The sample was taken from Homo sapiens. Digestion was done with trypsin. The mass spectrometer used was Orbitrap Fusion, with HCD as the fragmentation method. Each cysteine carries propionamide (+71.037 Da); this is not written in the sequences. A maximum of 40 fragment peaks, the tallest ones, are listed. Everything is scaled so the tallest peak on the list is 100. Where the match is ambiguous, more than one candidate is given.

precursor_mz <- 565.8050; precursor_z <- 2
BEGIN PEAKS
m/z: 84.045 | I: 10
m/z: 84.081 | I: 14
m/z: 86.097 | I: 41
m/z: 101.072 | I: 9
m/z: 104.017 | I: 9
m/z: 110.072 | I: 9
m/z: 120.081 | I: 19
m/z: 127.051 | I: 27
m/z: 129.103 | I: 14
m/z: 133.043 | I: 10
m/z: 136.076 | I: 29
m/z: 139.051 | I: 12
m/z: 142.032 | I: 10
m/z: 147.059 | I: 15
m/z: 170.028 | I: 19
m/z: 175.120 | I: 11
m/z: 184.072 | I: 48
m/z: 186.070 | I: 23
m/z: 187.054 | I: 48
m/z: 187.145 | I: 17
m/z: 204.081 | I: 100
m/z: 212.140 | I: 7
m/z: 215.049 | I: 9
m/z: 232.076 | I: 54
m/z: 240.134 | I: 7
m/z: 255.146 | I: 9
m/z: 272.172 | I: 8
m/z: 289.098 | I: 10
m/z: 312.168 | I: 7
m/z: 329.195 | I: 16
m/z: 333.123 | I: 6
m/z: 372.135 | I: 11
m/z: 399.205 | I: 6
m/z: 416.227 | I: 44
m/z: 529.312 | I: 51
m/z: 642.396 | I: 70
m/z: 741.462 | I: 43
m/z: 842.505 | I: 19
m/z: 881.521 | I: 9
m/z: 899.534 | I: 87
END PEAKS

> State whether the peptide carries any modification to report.
No modifications to list.

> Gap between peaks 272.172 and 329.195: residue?
The residue mass of glycine (G) is 57.021, which matches the gap of 57.023.

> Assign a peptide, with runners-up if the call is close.
GCGTVLLSGPR, probability 0.99

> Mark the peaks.
* 204.081 = a2
* 899.534 = y9
* 642.396 = y6
* 232.076 = b2
* 529.312 = y5
* 416.227 = y4
* 741.462 = y7
* 86.097 = Imm-L/I
* 842.505 = y8
* 329.195 = y3
* 175.120 = y1
* 372.135 = b4-H2O
* 289.098 = b3
* 255.146 = y2-NH3
* 881.521 = y9-H2O
* 272.172 = y2
* 312.168 = y3-NH3
* 333.123 = internal CGT

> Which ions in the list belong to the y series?
y1, y2, y3, y4, y5, y6, y7, y8 and y9.

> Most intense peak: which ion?
The ion a2 gives the peak at m/z 204.081; it corresponds to the first 2 residues (GC), charge 1+, minus CO.